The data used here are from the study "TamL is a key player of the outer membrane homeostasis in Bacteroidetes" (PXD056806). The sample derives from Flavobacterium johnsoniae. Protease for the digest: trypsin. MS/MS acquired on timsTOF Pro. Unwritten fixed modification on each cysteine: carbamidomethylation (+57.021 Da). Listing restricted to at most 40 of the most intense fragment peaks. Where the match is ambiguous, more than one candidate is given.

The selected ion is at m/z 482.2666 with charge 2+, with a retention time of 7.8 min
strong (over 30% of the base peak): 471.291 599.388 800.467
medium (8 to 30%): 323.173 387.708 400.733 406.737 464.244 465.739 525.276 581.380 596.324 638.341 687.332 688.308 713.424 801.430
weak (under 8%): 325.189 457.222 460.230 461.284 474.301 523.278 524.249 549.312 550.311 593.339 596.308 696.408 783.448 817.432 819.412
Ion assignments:
y4: 471.291
y5: 599.388
y6: 713.424
y7: 800.467
y7(2+): 400.733
b7: 817.432
y6-NH3: 696.408
y7-NH3: 783.448
internal PNL: 325.189
Possible sequences:
1) YSNKPNLK, probability 0.99
Modifications: none
Precursor error: +0.1 ppm
Backbone bonds with an ion: 5 of 7
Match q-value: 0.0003
Neutral mass: 962.519 Da
Stretches of unproven order: P5-L7